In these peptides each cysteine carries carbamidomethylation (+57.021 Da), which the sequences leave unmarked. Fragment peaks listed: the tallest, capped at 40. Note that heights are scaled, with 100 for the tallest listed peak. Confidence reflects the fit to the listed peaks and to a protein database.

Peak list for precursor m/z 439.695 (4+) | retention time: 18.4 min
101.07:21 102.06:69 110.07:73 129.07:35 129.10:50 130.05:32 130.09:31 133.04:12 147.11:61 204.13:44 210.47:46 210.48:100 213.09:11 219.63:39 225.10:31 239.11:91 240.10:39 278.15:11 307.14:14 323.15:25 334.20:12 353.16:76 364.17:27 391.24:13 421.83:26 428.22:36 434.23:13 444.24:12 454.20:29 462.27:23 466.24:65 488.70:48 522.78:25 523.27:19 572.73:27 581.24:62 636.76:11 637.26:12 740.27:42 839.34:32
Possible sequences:
- THNIENAHVCSECGK | 99%
Modified residues: only the fixed ones
Elemental formula: C69H110N24O26S2
Calculated mass: 1754.7465 Da
Organism: Homo sapiens
Measured neutral mass: 1754.751 Da
Assigned peaks: y1 = 147.11; y2 = 204.13; y3 = 364.17; y6 = 740.27; y7 = 839.34; y8²⁺ = 488.70; y10²⁺ = 581.24; b2 = 239.11; b3 = 353.16; b4 = 466.24; y1-H2O = 129.10; y1-NH3 = 130.09; y10-NH3²⁺ = 572.73; y11-H2O²⁺ = 636.76; int NAH = 323.15; imm E = 102.06; imm H = 110.07; imm C(cam) = 133.04; y11-H2O²⁺ M+1 = 637.26

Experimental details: This one is from Homo sapiens. The protease used was trypsin. Peptide fragmentation: HCD.